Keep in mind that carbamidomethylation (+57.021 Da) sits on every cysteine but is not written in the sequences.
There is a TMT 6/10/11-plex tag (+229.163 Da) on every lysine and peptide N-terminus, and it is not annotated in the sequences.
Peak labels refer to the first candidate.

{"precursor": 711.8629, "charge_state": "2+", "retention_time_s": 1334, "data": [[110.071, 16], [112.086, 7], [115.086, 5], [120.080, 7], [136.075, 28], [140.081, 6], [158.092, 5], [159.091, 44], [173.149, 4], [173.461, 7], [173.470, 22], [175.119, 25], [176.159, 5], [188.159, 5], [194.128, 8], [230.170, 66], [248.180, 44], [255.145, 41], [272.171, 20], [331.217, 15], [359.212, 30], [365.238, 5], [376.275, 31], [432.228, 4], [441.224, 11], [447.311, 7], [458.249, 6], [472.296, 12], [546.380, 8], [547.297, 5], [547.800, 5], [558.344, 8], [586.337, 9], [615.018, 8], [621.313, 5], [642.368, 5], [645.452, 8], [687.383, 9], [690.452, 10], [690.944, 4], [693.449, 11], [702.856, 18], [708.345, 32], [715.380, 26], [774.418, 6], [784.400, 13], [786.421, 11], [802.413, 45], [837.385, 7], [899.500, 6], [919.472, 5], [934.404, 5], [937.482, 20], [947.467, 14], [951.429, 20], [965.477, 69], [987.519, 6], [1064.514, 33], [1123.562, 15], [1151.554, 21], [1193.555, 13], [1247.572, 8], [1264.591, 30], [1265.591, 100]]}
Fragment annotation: 112.086 (imm. R-NH3) | 136.075 (imm. Y) | 158.092 (y1-NH3) | 159.091 (imm. W) | 175.119 (y1) | 230.170 (intact tag) | 255.145 (y2-NH3) | 272.171 (y2) | 331.217 (a1) | 359.212 (b1) | 441.224 (y3-NH3) | 458.249 (y3) | 472.296 (b2) | 558.344 (a3) | 586.337 (b3) | 621.313 (y4) | 687.383 (a4) | 702.856 (p-H2O++) | 708.345 (y5) | 715.380 (b4) | 774.418 (a5) | 784.400 (b5-H2O) | 802.413 (b5) | 837.385 (y6) | 934.404 (y7-NH3) | 937.482 (a6) | 947.467 (b6-H2O) | 951.429 (y7) | 965.477 (b6) | 1064.514 (y8) | 1123.562 (a7) | 1151.554 (b7)
Rank 1: ELNESYWPR
Reliability: secure, 99%
PTMs: only the fixed ones; Elemental formula: C62[13C]4H96N15[15N]O19; Backbone bonds with an ion: 8 of 8; Species: Chaetomium thermophilum; Precursor neutral mass: 1421.711 Da; Residues the ladder does not order: none

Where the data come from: The sample was obtained from Thermochaetoides thermophila. Proteins were proteolysed with trypsin. Instrument: Q Exactive Plus; fragmentation: HCD.